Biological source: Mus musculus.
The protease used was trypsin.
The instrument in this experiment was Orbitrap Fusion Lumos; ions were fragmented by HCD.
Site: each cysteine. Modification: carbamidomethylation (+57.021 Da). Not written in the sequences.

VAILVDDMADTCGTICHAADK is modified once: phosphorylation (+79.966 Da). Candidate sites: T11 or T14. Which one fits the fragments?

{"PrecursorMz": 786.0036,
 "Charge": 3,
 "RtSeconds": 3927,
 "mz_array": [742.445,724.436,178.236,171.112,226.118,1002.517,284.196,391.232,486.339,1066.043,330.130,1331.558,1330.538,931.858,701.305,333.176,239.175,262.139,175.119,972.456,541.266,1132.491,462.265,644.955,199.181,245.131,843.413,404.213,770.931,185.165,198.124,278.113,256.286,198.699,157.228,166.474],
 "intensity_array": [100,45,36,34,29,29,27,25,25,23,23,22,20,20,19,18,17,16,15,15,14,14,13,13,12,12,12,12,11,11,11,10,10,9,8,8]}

y(9) at 972.456 and y(10) at 1132.491 can be explained by T11 but not by T14. The modification is on T11: VAILVDDMADT[Phospho]CGTICHAADK.

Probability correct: 0.98
Peaks accounted for: b(2) (171.112), y(2) (262.139), b(3) (284.196), internal-VDD (330.130), y(3) (333.176), y(4) (404.213), y(6) (701.305), y(9) (972.456), y(10) (1132.491), y(12)-H3PO4 (1330.538)